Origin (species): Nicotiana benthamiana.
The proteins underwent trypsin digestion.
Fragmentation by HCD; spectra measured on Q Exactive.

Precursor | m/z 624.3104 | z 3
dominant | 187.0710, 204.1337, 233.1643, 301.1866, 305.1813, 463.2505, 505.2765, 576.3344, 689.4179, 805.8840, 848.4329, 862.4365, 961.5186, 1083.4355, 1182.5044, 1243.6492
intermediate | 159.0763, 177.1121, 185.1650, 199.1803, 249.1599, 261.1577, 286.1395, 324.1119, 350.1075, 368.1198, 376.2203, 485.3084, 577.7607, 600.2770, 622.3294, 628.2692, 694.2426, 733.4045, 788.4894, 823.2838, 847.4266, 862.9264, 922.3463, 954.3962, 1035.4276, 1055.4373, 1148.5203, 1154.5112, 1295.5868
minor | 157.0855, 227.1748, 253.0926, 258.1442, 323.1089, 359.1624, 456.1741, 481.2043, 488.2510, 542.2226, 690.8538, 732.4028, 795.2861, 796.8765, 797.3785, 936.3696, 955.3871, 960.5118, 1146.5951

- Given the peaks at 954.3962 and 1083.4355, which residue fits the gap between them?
  Difference 129.0393, in line with glutamate (E) (residue mass 129.0426).

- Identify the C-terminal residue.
  The residue is lysine (K).

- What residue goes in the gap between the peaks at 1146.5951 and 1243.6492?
  The residue mass of proline (P) is 97.0528, which matches the gap of 97.0541.

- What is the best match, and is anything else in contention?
  FLDDHPGGDEVLLSATGK, probability 99%

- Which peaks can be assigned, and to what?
  y6+ = 576.3344 | y5+ = 463.2505 | b10+ = 1083.4355 | y7+ = 689.4179 | a2+ = 233.1643 | b11+ = 1182.5044 | y16++ = 805.8840 | y13+ = 1243.6492 | y3+ = 305.1813 | y2+ = 204.1337 | internal DDH = 368.1198 | b2+ = 261.1577 | y4+ = 376.2203 | b5+ = 628.2692 | y13++ = 622.3294 | b9+ = 954.3962 | b12+ = 1295.5868 | a5+ = 600.2770 | internal LL-CO = 199.1803 | internal SA = 159.0763 | y8+ = 788.4894 | a11+ = 1154.5112 | a10+ = 1055.4373 | y12+ = 1146.5951 | y14++ = 690.8538 | y16-NH3++ = 797.3785 | b10++ = 542.2226 | internal LDDH = 481.2043 | y16-H2O++ = 796.8765 | internal LL = 227.1748 | internal DH = 253.0926 | internal PGGDE = 456.1741